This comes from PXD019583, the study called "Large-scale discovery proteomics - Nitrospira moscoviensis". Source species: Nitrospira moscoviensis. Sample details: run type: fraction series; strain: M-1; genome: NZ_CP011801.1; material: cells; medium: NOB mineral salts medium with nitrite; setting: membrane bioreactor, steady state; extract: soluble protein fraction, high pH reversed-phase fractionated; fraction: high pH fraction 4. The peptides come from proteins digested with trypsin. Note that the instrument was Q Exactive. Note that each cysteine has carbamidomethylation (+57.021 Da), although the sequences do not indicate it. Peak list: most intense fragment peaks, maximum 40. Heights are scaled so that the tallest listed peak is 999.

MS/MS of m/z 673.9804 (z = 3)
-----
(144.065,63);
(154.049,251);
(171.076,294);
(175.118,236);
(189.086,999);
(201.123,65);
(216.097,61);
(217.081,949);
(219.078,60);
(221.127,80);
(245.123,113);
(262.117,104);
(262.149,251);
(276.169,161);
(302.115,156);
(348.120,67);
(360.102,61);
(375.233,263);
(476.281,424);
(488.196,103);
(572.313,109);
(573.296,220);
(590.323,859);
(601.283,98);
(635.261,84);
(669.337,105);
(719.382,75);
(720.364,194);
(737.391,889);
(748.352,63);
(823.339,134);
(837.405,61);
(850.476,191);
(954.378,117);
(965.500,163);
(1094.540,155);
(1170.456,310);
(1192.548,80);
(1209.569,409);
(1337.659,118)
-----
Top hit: SEMSTFKDEDIFNTISR
Confidence in the match: confident, 99%
Mods: none
Elemental formula: C86H134N22O32S
Theoretical neutral mass: 2018.9255 Da
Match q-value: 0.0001
From protein: Putative dihem cytochrome c (NITMOv2_0741, A0A0K2G990)
Precursor neutral mass: 2018.919 Da
Stretches of unproven order: S1-E2, S4-F6
Peak identities: 175.118 y1; 189.086 a2; 201.123 IS internal; 216.097 NT internal; 217.081 b2; 219.078 MS internal; 245.123 y2-17; 262.117 FN internal; 262.149 y2; 276.169 FK internal; 348.120 b3; 360.102 DED internal; 375.233 y3; 476.281 y4; 488.196 KDED internal; 572.313 y5-18; 573.296 y5-17; 590.323 y5; 669.337 y11(2+); 719.382 y6-18; 720.364 y6-17; 737.391 y6; 850.476 y7; 965.500 y8; 1094.540 y9; 1170.456 b10; 1192.548 y10-17; 1209.569 y10; 1337.659 y11